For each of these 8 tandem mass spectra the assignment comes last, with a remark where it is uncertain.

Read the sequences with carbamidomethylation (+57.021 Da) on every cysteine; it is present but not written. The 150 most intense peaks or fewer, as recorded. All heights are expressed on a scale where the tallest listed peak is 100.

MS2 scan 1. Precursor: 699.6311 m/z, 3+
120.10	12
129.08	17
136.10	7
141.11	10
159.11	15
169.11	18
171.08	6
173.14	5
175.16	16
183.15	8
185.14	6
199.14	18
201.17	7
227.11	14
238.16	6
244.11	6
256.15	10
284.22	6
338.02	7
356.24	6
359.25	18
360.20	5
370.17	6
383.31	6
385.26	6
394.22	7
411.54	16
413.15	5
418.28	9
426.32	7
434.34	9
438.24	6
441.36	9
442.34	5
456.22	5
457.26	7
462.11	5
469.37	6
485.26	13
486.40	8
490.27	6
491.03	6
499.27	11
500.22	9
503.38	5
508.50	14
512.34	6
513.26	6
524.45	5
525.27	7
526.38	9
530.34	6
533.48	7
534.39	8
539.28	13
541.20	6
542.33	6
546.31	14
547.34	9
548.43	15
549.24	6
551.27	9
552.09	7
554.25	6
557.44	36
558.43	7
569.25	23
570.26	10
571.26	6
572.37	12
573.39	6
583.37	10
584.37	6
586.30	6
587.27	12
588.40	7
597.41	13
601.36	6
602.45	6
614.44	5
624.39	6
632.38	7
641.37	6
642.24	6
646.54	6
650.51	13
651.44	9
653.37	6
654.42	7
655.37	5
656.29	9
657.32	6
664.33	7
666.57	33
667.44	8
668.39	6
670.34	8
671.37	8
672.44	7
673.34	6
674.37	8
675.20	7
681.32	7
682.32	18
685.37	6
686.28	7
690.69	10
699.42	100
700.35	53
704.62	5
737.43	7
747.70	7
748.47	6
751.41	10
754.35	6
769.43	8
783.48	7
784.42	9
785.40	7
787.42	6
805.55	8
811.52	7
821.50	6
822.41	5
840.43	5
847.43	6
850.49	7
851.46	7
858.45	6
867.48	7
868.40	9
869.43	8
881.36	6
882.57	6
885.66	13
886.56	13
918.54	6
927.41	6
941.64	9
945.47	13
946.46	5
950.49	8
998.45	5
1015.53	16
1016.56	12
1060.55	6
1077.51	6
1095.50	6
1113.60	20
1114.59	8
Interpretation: TSSES[+79.9663]IISVPASSTSGS[+79.9663]PSR
Est. probability: 0.55
Alternatives: TS[+79.9663]SESIISVPASSTSGS[+79.9663]PSR (confidence 0.15); T[+79.9663]SSESIISVPASSTSGS[+79.9663]PSR (confidence 0.15); TSS[+79.9663]ESIISVPASSTSGS[+79.9663]PSR (confidence 0.10)
These differ only in where the modification sits.
Protein match: Actin-binding LIM protein 2 (ABLIM2, Q6H8Q1)
Organism: Homo sapiens
Fragment matches (first sequence): 175.16 (y1) | 359.25 (y3) | 526.38 (y4) | 583.37 (y5) | 670.34 (y6) | 858.45 (y8) | 945.47 (y9) | 1113.60 (y11) | 557.44 (y11++) | 650.51 (y13++) | 685.37 (b6) | 485.26 (y5-H3PO4) | 840.43 (y8-H2O) | 927.41 (y9-H2O) | 554.25 (b5-H2O) | 587.27 (b6-H3PO4) | 787.42 (b8-H3PO4) | 867.48 (b8-H2O) | 737.43 (b16-H3PO4++) | 572.37 (y6-H3PO4 or b5) | 360.20 (y3 isotope) | 946.46 (y9 isotope)

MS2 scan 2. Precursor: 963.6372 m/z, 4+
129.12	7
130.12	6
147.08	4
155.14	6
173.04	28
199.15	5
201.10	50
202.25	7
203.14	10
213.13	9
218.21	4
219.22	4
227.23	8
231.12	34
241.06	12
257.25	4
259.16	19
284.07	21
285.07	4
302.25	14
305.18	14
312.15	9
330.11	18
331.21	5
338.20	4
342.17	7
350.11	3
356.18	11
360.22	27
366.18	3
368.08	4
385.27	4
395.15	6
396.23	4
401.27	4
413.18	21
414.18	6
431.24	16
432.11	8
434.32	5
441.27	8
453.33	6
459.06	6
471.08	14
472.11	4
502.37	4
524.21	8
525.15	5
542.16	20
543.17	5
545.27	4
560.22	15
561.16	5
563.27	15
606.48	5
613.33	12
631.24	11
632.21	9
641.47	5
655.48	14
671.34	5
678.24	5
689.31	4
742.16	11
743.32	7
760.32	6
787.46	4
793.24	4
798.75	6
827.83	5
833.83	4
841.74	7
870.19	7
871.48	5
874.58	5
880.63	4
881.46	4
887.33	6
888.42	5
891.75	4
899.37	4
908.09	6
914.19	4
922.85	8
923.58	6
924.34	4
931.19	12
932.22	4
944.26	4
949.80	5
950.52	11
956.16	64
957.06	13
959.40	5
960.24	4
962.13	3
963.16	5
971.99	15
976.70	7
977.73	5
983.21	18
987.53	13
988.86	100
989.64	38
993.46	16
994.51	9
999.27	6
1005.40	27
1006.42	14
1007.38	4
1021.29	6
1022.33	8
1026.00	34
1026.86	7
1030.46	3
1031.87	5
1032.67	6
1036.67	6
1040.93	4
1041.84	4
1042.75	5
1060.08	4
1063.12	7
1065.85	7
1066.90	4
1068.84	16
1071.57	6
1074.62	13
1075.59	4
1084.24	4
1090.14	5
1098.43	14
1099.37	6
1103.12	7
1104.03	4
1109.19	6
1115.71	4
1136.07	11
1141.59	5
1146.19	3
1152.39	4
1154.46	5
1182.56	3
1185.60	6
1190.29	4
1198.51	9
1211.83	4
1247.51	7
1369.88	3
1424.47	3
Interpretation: AETEEAEEPEEDGEEHVCVSASKHS[+79.9663]PTEDEESAK
Est. probability: 0.95
Cleavages seen: 15 of 33
Protein match: Microtubule-associated protein 1B (MAP1B, P46821)
Organism: Homo sapiens
Fragment matches: 147.08 (y1) | 218.21 (y2) | 305.18 (y3) | 434.32 (y4) | 563.27 (y5) | 678.24 (y6) | 1005.40 (y9) | 655.48 (y11++) | 988.86 (y26+++) | 201.10 (b2) | 302.25 (b3) | 431.24 (b4) | 560.22 (b5) | 631.24 (b6) | 760.32 (b7) | 129.12 (y1-H2O) | 545.27 (y5-H2O) | 284.07 (b3-H2O) | 413.18 (b4-H2O) | 542.16 (b5-H2O) | 613.33 (b6-H2O) | 173.04 (a2) | 956.16 (b17++ or y25+++) | 1098.43 (y29+++ or b10-NH3) | 414.18 (b4-H2O isotope) | 543.17 (b5-H2O isotope) | 561.16 (b5 isotope) | 1006.42 (y9 isotope)

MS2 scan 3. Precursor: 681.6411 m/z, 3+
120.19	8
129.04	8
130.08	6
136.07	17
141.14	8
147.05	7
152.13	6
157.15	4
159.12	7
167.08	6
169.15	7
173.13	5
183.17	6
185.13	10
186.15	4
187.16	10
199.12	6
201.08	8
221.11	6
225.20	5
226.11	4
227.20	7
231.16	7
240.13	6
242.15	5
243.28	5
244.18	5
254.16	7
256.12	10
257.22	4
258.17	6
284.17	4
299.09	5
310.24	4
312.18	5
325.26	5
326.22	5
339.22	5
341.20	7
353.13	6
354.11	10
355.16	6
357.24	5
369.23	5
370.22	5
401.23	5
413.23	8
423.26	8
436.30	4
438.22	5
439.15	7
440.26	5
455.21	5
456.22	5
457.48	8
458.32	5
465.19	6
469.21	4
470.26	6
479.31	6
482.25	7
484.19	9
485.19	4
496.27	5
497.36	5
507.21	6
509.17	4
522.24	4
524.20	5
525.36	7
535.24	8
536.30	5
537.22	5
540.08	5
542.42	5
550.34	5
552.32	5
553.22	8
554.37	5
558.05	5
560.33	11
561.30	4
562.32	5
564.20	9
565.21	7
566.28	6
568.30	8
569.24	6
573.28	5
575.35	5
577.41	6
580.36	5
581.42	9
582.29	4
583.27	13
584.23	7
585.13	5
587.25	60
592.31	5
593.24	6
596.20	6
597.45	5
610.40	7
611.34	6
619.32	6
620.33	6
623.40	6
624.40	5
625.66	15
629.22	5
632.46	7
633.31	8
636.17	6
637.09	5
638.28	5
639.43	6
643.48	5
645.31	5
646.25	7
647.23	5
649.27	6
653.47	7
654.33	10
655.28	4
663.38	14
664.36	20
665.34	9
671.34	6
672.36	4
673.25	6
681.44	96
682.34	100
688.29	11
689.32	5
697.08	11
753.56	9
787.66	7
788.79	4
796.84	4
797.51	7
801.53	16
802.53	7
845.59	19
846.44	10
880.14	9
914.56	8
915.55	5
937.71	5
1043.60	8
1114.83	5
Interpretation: ADS[+79.9663]PSIDYAELLQHFEK
Est. probability: 0.70
Alternatives: ADSPS[+79.9663]IDYAELLQHFEK (confidence 0.30)
These differ only in where the modification sits.
Protein match: Protein VAC14 homolog (VAC14, Q08AM6)
Organism: Homo sapiens
Fragment matches (first sequence): 147.05 (y1) | 423.26 (y3) | 560.33 (y4) | 688.29 (y5) | 801.53 (y6) | 914.56 (y7) | 1043.60 (y8) | 522.24 (y8++) | 558.05 (y9++) | 639.43 (y10++) | 697.08 (y11++) | 753.56 (y12++) | 796.84 (y13++) | 845.59 (y14++) | 187.16 (b2) | 354.11 (b3) | 587.25 (y15-H3PO4+++) | 256.12 (b3-H3PO4) | 353.13 (b4-H3PO4) | 159.12 (a2) | 649.27 (precursor-H3PO4+++) | 120.19 (F immonium) | 136.07 (Y immonium) | 561.30 (y4 isotope) | 689.32 (y5 isotope) | 802.53 (y6 isotope) | 915.55 (y7 isotope)

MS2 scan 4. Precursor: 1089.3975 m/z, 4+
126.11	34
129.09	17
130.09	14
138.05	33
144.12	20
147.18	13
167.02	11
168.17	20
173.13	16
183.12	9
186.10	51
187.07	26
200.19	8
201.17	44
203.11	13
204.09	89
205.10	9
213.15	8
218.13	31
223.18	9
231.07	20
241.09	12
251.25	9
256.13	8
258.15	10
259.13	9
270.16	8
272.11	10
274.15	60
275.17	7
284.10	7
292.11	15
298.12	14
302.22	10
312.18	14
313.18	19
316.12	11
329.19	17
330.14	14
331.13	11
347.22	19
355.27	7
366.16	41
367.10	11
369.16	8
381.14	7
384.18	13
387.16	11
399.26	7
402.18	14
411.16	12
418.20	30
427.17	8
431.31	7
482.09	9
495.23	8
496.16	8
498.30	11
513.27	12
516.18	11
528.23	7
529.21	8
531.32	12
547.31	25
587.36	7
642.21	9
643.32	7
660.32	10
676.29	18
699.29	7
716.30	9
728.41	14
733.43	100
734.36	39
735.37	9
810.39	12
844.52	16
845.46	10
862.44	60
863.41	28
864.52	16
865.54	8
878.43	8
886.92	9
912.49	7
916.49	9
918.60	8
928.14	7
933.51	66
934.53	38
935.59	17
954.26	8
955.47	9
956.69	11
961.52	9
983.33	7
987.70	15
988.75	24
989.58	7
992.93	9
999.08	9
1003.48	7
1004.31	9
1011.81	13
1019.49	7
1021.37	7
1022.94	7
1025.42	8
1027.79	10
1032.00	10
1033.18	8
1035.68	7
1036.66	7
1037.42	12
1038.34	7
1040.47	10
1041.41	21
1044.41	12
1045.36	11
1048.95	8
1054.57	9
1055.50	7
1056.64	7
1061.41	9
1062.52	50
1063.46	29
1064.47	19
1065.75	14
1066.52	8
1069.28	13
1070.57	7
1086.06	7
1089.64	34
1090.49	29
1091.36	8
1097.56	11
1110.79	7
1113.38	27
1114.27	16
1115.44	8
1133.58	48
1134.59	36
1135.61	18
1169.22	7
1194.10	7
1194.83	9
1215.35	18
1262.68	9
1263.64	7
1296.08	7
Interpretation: SDQAEEGGS[+79.9663]EKEGS[+79.9663]S[+79.9663]EKEEGEQEEGETEAEAEGEEAEAK
Est. probability: 0.70
Alternatives: SDQAEEGGS[+79.9663]EKEGS[+79.9663]SEKEEGEQEEGET[+79.9663]EAEAEGEEAEAK (confidence 0.10); SDQAEEGGS[+79.9663]EKEGSS[+79.9663]EKEEGEQEEGET[+79.9663]EAEAEGEEAEAK (confidence 0.10); SDQAEEGGSEKEGS[+79.9663]S[+79.9663]EKEEGEQEEGET[+79.9663]EAEAEGEEAEAK (confidence 0.05)
These differ only in where the modification sits.
Protein match: Neurofilament medium polypeptide (NEFM, P07197)
Organism: Homo sapiens
Fragment matches (first sequence): 147.18 (y1) | 218.13 (y2) | 347.22 (y3) | 418.20 (y4) | 547.31 (y5) | 274.15 (y5++) | 676.29 (y6) | 733.43 (y7) | 862.44 (y8) | 933.51 (y9) | 1062.52 (y10) | 1133.58 (y11) | 1262.68 (y12) | 1061.41 (y20++) | 203.11 (b2) | 402.18 (b4) | 531.32 (b5) | 660.32 (b6) | 200.19 (y2-H2O) | 201.17 (y2-NH3) | 329.19 (y3-H2O) | 916.49 (y9-NH3) | 313.18 (b3-H2O) | 384.18 (b4-H2O) | 513.27 (b5-H2O) | 699.29 (b7-H2O) | 734.36 (y7 isotope) | 863.41 (y8 isotope) | 934.53 (y9 isotope) | 1063.46 (y10 isotope) | 1134.59 (y11 isotope) | 1263.64 (y12 isotope)

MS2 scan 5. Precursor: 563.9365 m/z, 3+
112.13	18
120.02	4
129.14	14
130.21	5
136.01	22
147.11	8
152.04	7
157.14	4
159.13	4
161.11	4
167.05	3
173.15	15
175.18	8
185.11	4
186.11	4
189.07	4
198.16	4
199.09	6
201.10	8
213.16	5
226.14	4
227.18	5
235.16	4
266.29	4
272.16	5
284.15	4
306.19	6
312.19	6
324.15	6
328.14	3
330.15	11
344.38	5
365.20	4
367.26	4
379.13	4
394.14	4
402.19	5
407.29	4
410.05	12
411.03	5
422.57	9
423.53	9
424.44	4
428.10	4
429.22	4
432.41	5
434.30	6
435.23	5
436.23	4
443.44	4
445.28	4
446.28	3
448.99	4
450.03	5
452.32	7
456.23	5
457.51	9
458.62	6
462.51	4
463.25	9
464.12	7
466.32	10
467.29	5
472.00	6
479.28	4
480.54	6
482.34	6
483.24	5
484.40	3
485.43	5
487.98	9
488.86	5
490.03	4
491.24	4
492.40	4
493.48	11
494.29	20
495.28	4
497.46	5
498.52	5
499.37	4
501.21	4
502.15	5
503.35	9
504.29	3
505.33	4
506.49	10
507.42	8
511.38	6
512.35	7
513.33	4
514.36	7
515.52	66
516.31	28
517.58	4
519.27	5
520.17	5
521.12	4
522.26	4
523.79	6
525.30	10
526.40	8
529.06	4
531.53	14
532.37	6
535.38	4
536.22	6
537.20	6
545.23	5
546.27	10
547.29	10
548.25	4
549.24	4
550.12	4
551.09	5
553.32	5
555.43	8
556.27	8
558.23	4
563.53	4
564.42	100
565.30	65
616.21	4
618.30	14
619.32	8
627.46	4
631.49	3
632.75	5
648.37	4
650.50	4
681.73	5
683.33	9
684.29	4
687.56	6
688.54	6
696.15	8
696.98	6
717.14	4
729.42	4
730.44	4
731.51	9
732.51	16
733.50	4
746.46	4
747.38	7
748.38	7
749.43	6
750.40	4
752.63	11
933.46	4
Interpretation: TVGHSVVS[+79.9663]PQDTVQR
Est. probability: 0.95
Cleavages seen: 8 of 14
Protein match: Phosphomannomutase 1 (PMM1, Q92871)
Organism: Homo sapiens
Fragment matches: 175.18 (y1) | 402.19 (y3) | 503.35 (y4) | 618.30 (y5) | 422.57 (y7++) | 555.43 (y9++) | 201.10 (b2) | 482.34 (b5) | 487.98 (b10-H3PO4++) | 545.23 (b11-H3PO4++) | 173.15 (a2) | 531.53 (precursor-H3PO4+++) | 504.29 (y4 isotope)

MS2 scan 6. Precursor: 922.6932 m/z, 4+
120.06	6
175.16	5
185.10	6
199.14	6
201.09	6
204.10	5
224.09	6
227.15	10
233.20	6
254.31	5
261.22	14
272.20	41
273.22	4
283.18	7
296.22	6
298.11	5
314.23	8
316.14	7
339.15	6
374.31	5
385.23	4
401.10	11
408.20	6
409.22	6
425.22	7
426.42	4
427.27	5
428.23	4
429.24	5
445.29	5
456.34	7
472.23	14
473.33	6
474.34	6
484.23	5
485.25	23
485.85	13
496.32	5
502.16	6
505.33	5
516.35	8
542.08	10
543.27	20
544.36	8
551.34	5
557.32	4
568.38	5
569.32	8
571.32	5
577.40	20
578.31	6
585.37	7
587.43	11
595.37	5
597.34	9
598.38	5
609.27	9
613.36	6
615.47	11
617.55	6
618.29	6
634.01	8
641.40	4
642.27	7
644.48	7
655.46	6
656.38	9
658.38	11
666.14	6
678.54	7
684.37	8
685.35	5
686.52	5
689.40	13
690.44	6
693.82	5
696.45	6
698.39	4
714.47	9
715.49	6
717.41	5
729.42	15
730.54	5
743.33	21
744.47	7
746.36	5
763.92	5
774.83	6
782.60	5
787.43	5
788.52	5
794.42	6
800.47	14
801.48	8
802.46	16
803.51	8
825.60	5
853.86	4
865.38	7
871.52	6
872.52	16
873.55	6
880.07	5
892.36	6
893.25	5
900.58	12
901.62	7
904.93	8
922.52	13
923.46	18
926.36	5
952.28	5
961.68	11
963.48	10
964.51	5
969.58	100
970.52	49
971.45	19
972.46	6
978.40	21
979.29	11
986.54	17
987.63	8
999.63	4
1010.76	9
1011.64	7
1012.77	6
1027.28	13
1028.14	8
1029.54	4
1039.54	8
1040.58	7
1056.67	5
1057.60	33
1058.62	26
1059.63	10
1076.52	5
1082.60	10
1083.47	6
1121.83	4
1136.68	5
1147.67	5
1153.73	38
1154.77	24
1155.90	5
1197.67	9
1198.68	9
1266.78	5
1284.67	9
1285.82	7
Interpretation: FLLGPSGGAGEAPGS[+79.9663]PDTEQALSALSDLPESLAAEPR
Est. probability: 0.40
Alternatives: FLLGPSGGAGEAPGSPDTEQALSALS[+79.9663]DLPESLAAEPR (confidence 0.35); FLLGPSGGAGEAPGSPDTEQALS[+79.9663]ALSDLPESLAAEPR (confidence 0.15); FLLGPSGGAGEAPGSPDT[+79.9663]EQALSALSDLPESLAAEPR (confidence 0.10)
These differ only in where the modification sits.
Protein match: Formin-2 (FMN2, Q9NZ56)
Organism: Homo sapiens
Fragment matches (first sequence): 175.16 (y1) | 272.20 (y2) | 472.23 (y4) | 543.27 (y5) | 656.38 (y6) | 743.33 (y7) | 872.52 (y8) | 969.58 (y9) | 485.25 (y9++) | 1082.60 (y10) | 542.08 (y10++) | 1197.67 (y11) | 1284.67 (y12) | 261.22 (b2) | 374.31 (b3) | 615.47 (b6) | 729.42 (b8) | 800.47 (b9) | 986.54 (b11) | 1057.60 (b12) | 1010.76 (b21++) | 597.34 (b6-H2O) | 1039.54 (b12-H2O) | 961.68 (b21-H3PO4++) | 1153.73 (b25-H3PO4++) | 233.20 (a2) | 587.43 (a6) | 473.33 (y4 isotope) | 544.36 (y5 isotope) | 598.38 (b6-H2O isotope) | 730.54 (b8 isotope) | 744.47 (y7 isotope) | 801.48 (b9 isotope) | 873.55 (y8 isotope) | 970.52 (y9 isotope) | 987.63 (b11 isotope) | 1058.62 (b12 isotope) | 1083.47 (y10 isotope) | 1285.82 (y12 isotope)

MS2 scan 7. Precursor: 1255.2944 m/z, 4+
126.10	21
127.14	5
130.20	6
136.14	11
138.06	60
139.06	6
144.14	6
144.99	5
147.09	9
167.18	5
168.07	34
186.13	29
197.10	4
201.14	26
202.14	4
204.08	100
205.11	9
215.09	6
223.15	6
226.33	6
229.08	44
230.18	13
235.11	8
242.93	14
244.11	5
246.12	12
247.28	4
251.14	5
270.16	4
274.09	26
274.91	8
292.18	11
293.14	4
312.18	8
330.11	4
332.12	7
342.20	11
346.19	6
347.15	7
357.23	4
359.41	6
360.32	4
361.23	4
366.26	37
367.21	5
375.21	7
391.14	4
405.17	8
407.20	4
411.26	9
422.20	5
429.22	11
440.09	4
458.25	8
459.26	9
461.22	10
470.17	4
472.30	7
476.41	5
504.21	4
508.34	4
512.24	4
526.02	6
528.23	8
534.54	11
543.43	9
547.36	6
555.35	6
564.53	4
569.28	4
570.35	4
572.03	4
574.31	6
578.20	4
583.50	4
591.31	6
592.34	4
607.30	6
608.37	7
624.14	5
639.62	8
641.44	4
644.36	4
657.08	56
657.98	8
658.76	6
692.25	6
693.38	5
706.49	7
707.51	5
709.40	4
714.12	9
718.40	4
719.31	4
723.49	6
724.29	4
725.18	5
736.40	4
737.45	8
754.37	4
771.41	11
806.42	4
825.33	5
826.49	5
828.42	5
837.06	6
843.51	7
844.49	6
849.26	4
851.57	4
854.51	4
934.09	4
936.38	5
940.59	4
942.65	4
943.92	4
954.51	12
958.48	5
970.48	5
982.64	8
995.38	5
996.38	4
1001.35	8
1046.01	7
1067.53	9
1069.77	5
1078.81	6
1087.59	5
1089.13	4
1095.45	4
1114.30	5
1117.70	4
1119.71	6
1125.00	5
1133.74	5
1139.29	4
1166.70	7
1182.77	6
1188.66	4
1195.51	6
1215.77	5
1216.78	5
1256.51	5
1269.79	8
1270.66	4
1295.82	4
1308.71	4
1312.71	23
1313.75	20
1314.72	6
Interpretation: no reliable match

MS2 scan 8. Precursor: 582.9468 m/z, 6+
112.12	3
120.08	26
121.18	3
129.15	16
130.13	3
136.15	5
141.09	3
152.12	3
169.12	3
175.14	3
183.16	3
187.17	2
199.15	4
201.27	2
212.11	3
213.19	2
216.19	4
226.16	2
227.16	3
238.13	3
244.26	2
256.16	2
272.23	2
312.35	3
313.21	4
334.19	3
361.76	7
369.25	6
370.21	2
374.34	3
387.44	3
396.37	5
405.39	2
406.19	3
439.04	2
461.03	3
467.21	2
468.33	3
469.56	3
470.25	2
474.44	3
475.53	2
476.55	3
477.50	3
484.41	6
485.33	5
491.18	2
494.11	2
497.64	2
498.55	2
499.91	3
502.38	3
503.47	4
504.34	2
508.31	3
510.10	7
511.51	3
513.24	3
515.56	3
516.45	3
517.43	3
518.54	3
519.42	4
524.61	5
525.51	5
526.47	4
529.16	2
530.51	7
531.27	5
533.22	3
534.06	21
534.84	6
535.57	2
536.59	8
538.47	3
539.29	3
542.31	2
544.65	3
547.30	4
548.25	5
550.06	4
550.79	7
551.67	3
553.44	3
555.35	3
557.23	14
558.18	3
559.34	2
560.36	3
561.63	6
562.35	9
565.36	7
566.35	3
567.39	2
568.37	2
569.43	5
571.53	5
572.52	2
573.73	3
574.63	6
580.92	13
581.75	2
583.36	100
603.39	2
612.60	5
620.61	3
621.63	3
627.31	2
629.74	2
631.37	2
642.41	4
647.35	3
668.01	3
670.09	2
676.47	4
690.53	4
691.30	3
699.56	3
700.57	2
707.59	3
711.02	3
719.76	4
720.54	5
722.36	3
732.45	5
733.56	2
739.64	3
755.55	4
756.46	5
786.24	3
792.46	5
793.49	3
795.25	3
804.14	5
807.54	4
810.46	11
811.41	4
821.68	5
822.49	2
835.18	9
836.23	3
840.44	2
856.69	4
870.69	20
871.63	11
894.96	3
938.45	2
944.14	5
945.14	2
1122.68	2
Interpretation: RRS[+79.9663]LEPAENVHGAGGGAFPASQTPSKPASADGHR
Est. probability: 0.99
Cleavages seen: 13 of 33
Protein match: Proto-oncogene tyrosine-protein kinase Src (SRC, P12931)
Organism: Homo sapiens
Fragment matches: 175.14 (y1) | 312.35 (y2) | 369.25 (y3) | 484.41 (y4) | 555.35 (y5) | 642.41 (y6) | 810.46 (y8) | 938.45 (y9) | 1122.68 (y11) | 313.21 (b2) | 722.36 (b5) | 835.18 (b16++) | 870.69 (b17++) | 580.92 (b17+++) | 129.15 (a1) | 120.08 (F immonium) | 811.41 (y8 isotope)

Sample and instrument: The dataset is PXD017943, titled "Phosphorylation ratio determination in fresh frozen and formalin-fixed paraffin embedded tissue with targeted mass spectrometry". Species sampled: Homo sapiens. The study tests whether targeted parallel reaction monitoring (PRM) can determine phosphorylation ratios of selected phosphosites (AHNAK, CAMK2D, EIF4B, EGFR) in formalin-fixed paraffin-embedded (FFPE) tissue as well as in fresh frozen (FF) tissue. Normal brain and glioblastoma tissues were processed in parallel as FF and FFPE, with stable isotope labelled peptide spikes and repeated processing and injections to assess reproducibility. For these measurements the instrument was Orbitrap Fusion Lumos. Fragment masses are of low resolution, good to about 0.5 m/z.